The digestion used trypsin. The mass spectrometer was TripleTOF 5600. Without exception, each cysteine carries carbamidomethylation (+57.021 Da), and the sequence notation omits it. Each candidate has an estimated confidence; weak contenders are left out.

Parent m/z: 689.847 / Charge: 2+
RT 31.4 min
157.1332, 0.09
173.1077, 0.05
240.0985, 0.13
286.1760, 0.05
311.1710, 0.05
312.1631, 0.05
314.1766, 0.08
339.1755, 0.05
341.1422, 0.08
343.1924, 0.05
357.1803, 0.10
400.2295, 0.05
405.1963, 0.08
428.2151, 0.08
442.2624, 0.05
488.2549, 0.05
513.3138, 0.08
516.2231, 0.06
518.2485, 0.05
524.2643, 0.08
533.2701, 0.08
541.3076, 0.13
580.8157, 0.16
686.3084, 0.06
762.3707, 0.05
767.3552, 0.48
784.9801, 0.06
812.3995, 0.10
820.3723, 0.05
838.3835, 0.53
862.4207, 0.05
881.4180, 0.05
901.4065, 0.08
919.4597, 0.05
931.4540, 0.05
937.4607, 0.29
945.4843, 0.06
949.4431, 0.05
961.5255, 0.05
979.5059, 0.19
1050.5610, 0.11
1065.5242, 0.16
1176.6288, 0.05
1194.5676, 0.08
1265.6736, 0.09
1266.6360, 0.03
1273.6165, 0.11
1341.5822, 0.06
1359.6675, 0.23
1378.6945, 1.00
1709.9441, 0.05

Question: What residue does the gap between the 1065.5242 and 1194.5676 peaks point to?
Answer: Peak-to-peak difference 129.0434; matches glutamate (E), residue mass 129.0426.

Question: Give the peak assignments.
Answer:
y3 +EEK 405.20
y6 +SFQ 767.36
y7 +A 838.38
y8 +V 937.46
y9 +Q 1065.52
y9²⁺ 533.27
y10 +E 1194.57
b3 +IAE 314.18
b5 +QV 541.31
y4-NH3 516.22
y7-H2O 820.37
y8-H2O 919.46
b5-NH3 524.26
a2 157.13
a3 286.18
p 1378.69
internal EQV 357.18
internal AEQV 428.22

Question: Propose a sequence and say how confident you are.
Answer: IAEQVASFQEEK, 99%

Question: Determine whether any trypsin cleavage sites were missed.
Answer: The peptide contains none.

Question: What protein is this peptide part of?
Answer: Catenin alpha-1 (Ctnna1, P26231), residues 684 to 695.

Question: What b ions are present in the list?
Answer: b3 and b5.

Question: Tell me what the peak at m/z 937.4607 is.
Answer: Ion y8 is the peak at m/z 937.4607: the last 8 residues (VASFQEEK), charge 1+.